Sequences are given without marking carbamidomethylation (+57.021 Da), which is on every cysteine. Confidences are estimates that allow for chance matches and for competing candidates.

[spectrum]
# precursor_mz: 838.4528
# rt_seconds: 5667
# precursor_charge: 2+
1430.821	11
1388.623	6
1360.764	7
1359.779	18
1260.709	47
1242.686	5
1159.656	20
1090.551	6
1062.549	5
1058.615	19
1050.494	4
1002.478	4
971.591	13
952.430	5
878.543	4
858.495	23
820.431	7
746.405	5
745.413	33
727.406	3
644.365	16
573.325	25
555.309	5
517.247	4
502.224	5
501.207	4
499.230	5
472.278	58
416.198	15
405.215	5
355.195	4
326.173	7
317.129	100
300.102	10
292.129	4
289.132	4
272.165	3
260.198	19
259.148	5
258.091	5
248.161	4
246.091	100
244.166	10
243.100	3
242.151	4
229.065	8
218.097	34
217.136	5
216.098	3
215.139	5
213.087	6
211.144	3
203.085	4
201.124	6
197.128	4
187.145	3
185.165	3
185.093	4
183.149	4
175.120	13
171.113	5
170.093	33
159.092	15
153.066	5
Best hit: NMAVTTSLITATPDLK 99%
Modifications: none
Formula: C72H126N18O25S
Theoretical neutral mass: 1674.8862 Da
Precursor error: +2.9 ppm
Share of listed intensity explained: 74%
Bond coverage: 11 of 15
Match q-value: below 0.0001
Measured neutral mass: 1674.891 Da
Matched peaks:
mz,ion
260.198,y2
472.278,y4
573.325,y5
644.365,y6
745.413,y7
858.495,y8
1058.615,y10
1159.656,y11
1260.709,y12
1359.779,y13
1430.821,y14
246.091,b2
317.129,b3
416.198,b4
517.247,b5
727.406,y7-18
229.065,b2-17
300.102,b3-17
499.230,b5-18
218.097,a2
289.132,a3
171.113,int AV
185.093,int PD-28
187.145,int IT-28
197.128,int IT-18
201.124,int VT
203.085,int MA
213.087,int PD
215.139,int IT
326.173,int PDL

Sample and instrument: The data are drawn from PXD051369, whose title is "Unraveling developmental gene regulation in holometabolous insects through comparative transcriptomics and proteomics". The sample originates from Bombyx mori. Sample details: material: whole animal; time: pupa, day 3 post-pupation; stage: pupa. Protein digestion was performed with trypsin. Spectra were acquired by HCD fragmentation; the instrument was Orbitrap Exploris 480.